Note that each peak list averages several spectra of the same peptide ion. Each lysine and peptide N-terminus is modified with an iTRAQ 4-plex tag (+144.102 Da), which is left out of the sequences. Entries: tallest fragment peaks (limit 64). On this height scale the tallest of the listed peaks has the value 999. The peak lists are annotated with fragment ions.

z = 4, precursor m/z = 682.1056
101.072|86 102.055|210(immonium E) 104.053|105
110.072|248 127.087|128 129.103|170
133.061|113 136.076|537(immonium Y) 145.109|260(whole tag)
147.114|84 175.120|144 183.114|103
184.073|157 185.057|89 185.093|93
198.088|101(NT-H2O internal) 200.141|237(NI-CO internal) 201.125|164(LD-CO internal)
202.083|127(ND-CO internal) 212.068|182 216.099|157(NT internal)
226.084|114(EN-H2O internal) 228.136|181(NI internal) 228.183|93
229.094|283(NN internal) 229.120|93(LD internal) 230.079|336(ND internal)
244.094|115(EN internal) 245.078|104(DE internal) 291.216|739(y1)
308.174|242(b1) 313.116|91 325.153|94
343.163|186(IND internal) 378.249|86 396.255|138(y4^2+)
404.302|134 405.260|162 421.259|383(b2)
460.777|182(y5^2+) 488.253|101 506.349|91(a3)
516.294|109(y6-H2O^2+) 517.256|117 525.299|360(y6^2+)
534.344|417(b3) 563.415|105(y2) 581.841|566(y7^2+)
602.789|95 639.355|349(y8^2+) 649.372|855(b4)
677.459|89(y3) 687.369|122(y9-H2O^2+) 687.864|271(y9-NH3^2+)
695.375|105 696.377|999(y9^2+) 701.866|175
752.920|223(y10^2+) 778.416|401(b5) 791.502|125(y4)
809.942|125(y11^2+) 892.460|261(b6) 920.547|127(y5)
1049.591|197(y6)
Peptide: YLLDENTNNINDIEENNKK, near certain
Mods: only the fixed ones | Monoisotopic mass: 2724.3932 Da | Intensity explained: 78% | Bonds covered: 17 of 18

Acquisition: Taxonomy: Plasmodium falciparum. These are HCD spectra.